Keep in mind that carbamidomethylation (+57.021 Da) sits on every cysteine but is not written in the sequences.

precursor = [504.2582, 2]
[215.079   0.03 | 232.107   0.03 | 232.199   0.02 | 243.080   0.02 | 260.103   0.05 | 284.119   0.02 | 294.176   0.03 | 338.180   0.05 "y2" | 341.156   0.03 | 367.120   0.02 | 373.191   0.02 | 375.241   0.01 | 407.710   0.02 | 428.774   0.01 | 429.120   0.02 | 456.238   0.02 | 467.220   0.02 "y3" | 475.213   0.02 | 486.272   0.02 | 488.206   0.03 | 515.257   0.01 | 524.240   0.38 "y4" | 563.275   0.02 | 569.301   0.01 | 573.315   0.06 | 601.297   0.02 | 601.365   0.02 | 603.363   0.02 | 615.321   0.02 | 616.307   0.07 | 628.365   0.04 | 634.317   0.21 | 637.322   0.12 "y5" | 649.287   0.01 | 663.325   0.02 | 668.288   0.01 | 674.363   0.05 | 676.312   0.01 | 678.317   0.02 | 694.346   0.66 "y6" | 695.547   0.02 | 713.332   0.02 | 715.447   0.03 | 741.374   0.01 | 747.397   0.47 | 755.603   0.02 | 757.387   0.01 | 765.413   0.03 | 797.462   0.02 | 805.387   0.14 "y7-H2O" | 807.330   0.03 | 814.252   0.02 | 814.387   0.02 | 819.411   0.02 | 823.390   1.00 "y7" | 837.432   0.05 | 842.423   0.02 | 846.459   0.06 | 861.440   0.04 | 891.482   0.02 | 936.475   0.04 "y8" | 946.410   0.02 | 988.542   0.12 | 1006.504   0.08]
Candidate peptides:
1. ALEGLGEYR (0.99)
Chemical formula: C44H70N12O15
Backbone bonds with an ion: 7 of 8
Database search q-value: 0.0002
Measured neutral mass: 1006.502 Da
Residues whose order the peaks leave open: Y8-R9

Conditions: The biological material was derived from Periconia digitata. The sample: strain: Y3 (CNCM I-4278); material: mycelium. Cleaved with trypsin. Instrument of acquisition: timsTOF Pro.